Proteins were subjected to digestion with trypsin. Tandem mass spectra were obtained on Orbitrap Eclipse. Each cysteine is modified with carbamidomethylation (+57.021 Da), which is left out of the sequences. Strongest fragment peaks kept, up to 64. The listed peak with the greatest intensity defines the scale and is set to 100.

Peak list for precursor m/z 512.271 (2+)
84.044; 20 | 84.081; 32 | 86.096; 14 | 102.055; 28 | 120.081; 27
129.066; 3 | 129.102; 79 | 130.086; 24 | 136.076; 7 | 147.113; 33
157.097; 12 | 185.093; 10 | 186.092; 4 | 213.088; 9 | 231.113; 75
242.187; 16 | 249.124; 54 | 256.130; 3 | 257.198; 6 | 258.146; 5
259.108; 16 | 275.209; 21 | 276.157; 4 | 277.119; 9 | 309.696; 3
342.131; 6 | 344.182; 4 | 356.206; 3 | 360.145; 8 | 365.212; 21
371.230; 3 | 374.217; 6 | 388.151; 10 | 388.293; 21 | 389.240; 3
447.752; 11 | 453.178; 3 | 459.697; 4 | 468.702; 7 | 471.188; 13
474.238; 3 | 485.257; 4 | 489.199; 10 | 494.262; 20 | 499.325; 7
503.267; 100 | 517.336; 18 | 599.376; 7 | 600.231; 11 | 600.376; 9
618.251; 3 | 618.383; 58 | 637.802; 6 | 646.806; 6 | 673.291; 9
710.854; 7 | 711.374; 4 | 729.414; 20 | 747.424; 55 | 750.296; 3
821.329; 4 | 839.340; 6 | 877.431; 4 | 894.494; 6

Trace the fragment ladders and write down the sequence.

At charge 2+, a precursor m/z of 512.271 gives a neutral mass of 1022.527 Da.

Reading from the C-terminal end, the y series starts at water plus a proton (19.018):
y1 147.113: +128.095 = K
y2 275.209: +128.096 = K
y3 388.293: +113.084 = L/I
y4 517.336: +129.043 = E
y5 618.383: +101.047 = T
y6 747.424: +129.041 = E
y7 894.494: +147.070 = F
Step from the last y ion to MH+: 129.04 = E

b series | from N-terminus | start H+ (1.007):
b2 277.119: +276.112 = tentatively E + F, order unknown
b 877.431: +600.312 = a gap (residues unknown)
Gap between the last b ion and the whole peptide (MH+, less water): 128.09 = K

The assignment is EFETELKK, and calculation gives its mass as 1022.528 Da. The mass differences alone cannot distinguish L from I.

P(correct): 99%
What each peak is: 84.044 is E-H2O immonium, 84.081 is K-NH3 immonium, 86.096 is L/I immonium, 102.055 is a1, 120.081 is F immonium, 129.102 is y1-H2O, 130.086 is y1-NH3, 147.113 is y1, 242.187 is int. LK, 249.124 is a2, 257.198 is y2-H2O, 259.108 is b2-H2O, 275.209 is y2, 277.119 is b2, 309.696 is y5^2, 344.182 is int. TEL, 365.212 is y6-H2O^2, 371.230 is int. ELK, 374.217 is y6^2, 388.151 is b3-H2O, 388.293 is y3, 447.752 is y7^2, 489.199 is b4-H2O, 499.325 is y4-H2O, 503.267 is precursor-H2O^2, 517.336 is y4, 600.376 is y5-H2O, 618.383 is y5, 729.414 is y6-H2O, 747.424 is y6, 877.431 is b7, 894.494 is y7